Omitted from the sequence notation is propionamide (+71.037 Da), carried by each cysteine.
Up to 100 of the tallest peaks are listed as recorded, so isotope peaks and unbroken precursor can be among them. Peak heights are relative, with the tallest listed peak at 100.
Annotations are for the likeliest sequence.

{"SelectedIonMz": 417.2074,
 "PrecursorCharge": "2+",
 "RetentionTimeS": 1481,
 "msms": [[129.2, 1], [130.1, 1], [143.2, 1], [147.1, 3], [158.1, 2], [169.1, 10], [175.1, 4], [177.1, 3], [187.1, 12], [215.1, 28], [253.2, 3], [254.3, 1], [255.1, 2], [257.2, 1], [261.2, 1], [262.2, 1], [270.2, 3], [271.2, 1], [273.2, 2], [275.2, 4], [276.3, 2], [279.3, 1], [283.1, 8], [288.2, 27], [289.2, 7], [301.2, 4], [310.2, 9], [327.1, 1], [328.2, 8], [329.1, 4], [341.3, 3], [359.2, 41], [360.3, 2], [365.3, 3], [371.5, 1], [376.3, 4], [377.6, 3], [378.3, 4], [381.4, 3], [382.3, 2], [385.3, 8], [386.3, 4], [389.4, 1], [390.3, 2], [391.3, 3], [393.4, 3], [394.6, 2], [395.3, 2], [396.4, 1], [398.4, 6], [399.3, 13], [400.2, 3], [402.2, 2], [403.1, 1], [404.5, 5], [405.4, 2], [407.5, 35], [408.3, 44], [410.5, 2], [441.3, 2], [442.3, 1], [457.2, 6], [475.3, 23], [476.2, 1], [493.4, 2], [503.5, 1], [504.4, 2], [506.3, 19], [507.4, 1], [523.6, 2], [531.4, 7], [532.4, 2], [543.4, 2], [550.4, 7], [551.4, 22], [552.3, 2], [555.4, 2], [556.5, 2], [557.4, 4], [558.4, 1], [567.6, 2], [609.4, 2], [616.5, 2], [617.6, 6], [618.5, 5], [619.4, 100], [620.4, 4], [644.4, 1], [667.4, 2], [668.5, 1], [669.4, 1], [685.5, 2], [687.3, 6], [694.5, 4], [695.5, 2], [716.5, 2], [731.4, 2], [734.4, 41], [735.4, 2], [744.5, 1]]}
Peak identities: 147.1 [y(1)+] | 359.2 [y(3)+] | 506.3 [y(4)+] | 619.4 [y(5)+] | 734.4 [y(6)+] | 215.1 [b(2)+] | 328.2 [b(3)+] | 475.3 [b(4)+] | 687.3 [b(6)+] | 310.2 [b(3)-H2O+] | 457.2 [b(4)-H2O+] | 187.1 [a(2)+] | 408.3 [p-H2O++] | 360.3 [y(3)+ iso1] | 476.2 [b(4)+ iso1] | 507.4 [y(4)+ iso1] | 620.4 [y(5)+ iso1] | 735.4 [y(6)+ iso1]
ID: VDLM[Oxidation]PDK
Assignment confidence: 99%
Other contenders: -
Mass error: +0.2 ppm
Matched intensity: 53%
Cleavages seen: 5 of 6
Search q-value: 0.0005
Taxon: Clostridioides difficile
Neutral mass: 832.400 Da
Residues whose order the peaks leave open: P5-D6

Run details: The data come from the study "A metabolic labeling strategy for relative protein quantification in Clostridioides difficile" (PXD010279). The sample was obtained from Clostridioides difficile 630. Cytosolic protein from sonicated cells, 14N sample mixed 1:1 with 15N heavy standard, SDS-PAGE with 10 gel slices, in-gel trypsin digestion, iRT peptides; nanoLC C18 80 min gradient, LTQ Orbitrap Velos Pro, top-20 DDA. Digestion enzyme: trypsin. The instrument was LTQ Orbitrap Velos, and the fragmentation method was CID. Fragment tolerance: 0.5 m/z.